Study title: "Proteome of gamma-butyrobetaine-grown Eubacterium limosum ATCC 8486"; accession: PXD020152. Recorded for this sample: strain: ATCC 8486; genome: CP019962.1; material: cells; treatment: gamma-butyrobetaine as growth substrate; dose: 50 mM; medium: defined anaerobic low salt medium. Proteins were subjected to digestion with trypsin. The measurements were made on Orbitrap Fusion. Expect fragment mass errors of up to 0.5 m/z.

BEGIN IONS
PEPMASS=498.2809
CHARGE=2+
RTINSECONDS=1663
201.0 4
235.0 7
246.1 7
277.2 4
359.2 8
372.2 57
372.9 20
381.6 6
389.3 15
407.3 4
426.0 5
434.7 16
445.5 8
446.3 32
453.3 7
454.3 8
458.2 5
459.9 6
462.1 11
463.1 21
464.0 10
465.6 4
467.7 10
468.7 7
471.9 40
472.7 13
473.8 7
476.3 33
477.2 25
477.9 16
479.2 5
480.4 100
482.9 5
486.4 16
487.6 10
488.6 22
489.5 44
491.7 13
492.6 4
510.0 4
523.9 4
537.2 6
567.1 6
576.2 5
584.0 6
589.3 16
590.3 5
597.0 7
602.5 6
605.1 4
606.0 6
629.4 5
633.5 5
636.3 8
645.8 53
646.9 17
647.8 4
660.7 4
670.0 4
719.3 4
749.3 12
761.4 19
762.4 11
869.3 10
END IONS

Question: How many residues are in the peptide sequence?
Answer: Peptide length = 9 residues.

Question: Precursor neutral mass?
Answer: 994.547 Da, where the mass equals 2 times (m/z − 1.00728).

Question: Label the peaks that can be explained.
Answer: 389.3 (y3 +ITR), 761.4 (y7), 235.0 (b2 +FS), 407.3 (b4 +TA), 372.2 (y7-H2O++ or y3-NH3), 589.3 (y5 or b6-H2O), 489.5 (precursor-H2O++), 762.4 (y7 13C)

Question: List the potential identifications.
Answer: FSTASLITR
Est. probability: 95%

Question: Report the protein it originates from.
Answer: ABC transporter (B2M23_09075, A0AAC9QU05), residues 274 to 282; the same sequence is also encoded elsewhere (other genes: 1).